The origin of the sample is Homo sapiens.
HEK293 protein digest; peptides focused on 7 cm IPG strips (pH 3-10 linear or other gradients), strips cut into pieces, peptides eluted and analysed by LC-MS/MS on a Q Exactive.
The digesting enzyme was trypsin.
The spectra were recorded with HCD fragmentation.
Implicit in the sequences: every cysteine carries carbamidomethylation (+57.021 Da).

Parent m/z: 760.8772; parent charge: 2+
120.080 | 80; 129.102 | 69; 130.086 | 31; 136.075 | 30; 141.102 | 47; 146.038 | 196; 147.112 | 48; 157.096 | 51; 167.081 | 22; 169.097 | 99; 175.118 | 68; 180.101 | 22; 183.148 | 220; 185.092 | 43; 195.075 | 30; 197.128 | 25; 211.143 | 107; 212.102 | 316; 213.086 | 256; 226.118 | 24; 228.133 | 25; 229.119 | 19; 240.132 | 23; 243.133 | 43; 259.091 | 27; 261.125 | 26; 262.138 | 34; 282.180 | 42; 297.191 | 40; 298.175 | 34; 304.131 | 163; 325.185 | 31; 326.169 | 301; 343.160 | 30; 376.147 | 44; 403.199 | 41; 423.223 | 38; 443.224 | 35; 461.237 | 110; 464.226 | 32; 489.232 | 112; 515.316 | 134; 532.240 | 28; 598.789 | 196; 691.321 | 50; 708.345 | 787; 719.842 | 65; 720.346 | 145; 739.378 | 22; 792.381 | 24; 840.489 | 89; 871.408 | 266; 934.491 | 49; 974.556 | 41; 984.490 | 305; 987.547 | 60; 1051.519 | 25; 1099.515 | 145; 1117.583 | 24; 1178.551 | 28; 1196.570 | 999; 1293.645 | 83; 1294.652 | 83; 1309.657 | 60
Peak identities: y1 at 175.118; y4 at 464.226; y6 at 708.345; y7 at 871.408; y8 at 984.490; y9 at 1099.515; y10 at 1196.570; y10^2+ at 598.789; y11 at 1309.657; b2 at 212.102; b3 at 325.185; y6-NH3 at 691.321; y10-H2O at 1178.551; a3 at 297.191; internal PL-CO at 183.148; internal PD-CO at 185.092; internal PL at 211.143; internal PD at 213.086; internal DL at 229.119; internal LPD at 326.169; internal PLPD at 423.223; internal PDLY at 489.232; imm(F) at 120.080; imm(Y) at 136.075
Suggested sequence: (+43.01)-APLPDLYPFGTMR (secure)
Modified residues: carbamylation on the N-terminus
Formula: C70H105N17O19S
Monoisotopic mass: 1519.7493 Da
Bonds covered: 8 of 12
Organism: Homo sapiens
Residues whose order the peaks leave open: A1-P2, P8-F9, G10-M12